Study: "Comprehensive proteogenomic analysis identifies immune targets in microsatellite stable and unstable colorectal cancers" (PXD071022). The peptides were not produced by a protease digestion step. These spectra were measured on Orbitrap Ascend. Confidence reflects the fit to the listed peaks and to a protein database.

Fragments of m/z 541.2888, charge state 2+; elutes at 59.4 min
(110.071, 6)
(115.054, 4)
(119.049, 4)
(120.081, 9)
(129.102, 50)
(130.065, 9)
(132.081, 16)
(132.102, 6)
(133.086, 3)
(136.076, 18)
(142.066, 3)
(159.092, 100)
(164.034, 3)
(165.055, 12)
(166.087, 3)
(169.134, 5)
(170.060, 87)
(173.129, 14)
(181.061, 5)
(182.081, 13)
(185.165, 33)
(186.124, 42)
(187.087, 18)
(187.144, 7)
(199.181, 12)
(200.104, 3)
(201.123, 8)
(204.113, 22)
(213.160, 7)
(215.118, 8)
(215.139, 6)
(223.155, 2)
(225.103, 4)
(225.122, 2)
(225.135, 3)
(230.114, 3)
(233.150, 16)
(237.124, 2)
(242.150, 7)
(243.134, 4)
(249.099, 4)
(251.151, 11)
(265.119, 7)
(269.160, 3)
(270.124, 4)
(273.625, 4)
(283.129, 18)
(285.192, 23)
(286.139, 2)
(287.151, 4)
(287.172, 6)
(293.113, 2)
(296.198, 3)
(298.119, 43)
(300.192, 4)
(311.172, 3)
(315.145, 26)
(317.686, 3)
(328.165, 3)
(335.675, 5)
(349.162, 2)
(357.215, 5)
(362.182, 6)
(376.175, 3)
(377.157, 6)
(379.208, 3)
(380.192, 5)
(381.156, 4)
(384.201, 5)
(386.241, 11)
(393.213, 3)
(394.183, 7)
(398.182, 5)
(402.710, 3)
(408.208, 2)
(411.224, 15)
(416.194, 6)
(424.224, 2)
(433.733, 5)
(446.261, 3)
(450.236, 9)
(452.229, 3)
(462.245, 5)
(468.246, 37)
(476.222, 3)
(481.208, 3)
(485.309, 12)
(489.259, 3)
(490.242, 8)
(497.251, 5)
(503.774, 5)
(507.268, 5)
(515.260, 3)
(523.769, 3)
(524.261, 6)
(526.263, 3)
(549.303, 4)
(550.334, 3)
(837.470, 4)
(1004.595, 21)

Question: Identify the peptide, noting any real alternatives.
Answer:
  WQTVVGKTY | 0.99

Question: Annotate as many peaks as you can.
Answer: W immonium 159.092, b2-NH3 298.119, y4 468.246, b2 315.145, int VGK 285.192, Y immonium 136.076, y2 283.129, y3 411.224, y1 182.081, int VGKT 386.241, y4-H2O 450.236, y2-H2O 265.119, b3 416.194, int GKT 287.172, b4-H2O 497.251, b3-H2O 398.182, int TVVG 357.215, int TVV 300.192, y5-H2O 549.303, a2 287.151, y3-H2O 393.213, int GKT-H2O 269.160, b4 515.260

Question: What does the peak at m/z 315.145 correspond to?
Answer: The peak at m/z 315.145 is assigned to b2, which represents the first 2 residues (WQ), charge 1+.

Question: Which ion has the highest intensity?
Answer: The ion W immonium accounts for m/z 159.092: the immonium ion of tryptophan.

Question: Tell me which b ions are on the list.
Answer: b2, b3 and b4.